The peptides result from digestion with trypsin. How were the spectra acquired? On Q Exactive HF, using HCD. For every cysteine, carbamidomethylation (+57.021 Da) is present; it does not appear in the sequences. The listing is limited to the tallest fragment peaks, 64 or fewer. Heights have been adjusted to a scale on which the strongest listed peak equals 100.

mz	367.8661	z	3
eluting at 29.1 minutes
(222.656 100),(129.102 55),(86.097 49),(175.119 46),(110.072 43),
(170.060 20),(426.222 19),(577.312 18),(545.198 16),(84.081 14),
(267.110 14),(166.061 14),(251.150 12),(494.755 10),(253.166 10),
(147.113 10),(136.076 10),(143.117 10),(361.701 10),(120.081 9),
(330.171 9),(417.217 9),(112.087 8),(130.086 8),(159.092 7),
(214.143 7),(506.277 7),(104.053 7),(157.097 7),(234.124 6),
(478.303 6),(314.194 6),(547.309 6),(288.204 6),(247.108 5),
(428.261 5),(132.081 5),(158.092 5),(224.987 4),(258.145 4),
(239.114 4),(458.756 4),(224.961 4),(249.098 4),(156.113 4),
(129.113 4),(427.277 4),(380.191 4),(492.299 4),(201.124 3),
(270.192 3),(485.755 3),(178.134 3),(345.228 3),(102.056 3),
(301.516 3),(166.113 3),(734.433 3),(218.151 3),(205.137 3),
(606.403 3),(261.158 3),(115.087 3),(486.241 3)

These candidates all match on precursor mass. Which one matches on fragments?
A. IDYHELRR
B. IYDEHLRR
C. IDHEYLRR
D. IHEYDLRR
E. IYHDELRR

D, which is IHEYDLRR.

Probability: 99%
Identified fragments: y1 +R = 175.119; y2^2+ +R = 166.113; y3^2+ +L = 222.656; y5^2+ +YD = 361.701; y6^2+ +E = 426.222; y7^2+ +H = 494.755; y7^3+ = 330.171; b2 +IH = 251.150; b3 +E = 380.191; y1-NH3 = 158.092; y2-NH3 = 314.194; y3-NH3 = 427.277; y3-NH3^2+ = 214.143; y6-H2O^2+ = 417.217; y7-NH3^2+ = 486.241; int. HE-CO = 239.114; int. HE-H2O = 249.098; int. HE = 267.110; int. LR = 270.192; int. HEYD = 545.198; imm L/I = 86.097; imm E = 102.056; imm H = 110.072; imm R-NH3 = 112.087; imm R = 129.113; imm Y = 136.076